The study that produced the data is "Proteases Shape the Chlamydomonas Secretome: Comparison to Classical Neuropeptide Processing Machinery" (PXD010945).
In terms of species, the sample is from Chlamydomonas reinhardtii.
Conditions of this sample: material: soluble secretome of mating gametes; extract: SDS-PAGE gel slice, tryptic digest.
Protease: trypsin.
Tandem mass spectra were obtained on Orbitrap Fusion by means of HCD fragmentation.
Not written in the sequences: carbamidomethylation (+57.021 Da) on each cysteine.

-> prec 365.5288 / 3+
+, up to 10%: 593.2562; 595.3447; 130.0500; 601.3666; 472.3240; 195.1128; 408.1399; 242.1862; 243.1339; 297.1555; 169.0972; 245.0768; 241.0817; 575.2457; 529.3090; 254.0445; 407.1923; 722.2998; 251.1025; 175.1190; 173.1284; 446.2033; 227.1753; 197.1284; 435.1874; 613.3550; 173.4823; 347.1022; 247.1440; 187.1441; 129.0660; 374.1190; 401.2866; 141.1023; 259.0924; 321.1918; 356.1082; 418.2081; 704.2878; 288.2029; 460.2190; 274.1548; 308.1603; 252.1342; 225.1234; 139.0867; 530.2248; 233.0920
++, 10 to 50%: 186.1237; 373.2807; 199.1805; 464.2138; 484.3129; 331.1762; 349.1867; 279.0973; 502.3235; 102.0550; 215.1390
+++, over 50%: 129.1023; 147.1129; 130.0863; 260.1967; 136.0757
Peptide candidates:
  GKYDEELIK: near certain
Mods: none | Molecular formula: C49H79N11O17 | Calculated monoisotopic mass: 1093.5655 Da | Bond coverage: 7 of 8 | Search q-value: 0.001 | Protein match: Fructose-bisphosphate aldolase 1, chloroplastic (ALDCHL, Q42690) | Residues: 28-36 | Organism: Chlamydomonas reinhardtii | Specificity: one end was not made by the enzyme | Residues whose order the peaks leave open: G1-K2
Peak labels: 129.1023 (y1-H2O), 147.1129 (y1), 130.0863 (y1-NH3), 260.1967 (y2), 136.0757 (Y immonium), 186.1237 (b2), 373.2807 (y3), 199.1805 (int(LI-CO)), 464.2138 (b4), 484.3129 (y4-H2O), 331.1762 (b3-H2O), 349.1867 (b3), 279.0973 (int(YD)), 502.3235 (y4), 102.0550 (E immonium), 215.1390 (int(EL-CO)), 593.2562 (b5), 408.1399 (int(YDE)), 242.1862 (y2-H2O), 243.1339 (int(EL)), 169.0972 (b2-NH3), 245.0768 (int(DE)), 241.0817 (int(EE-H2O)), 575.2457 (b5-H2O), 407.1923 (int(KYD)), 722.2998 (b6), 251.1025 (int(YD-CO)), 446.2033 (b4-H2O), 227.1753 (int(LI)), 613.3550 (y5-H2O), 187.1441 (y3(2+)), 374.1190 (int(DEE)), 259.0924 (int(EE)), 321.1918 (a3), 356.1082 (int(DEE-H2O)), 704.2878 (b6-H2O), 225.1234 (int(EL-H2O))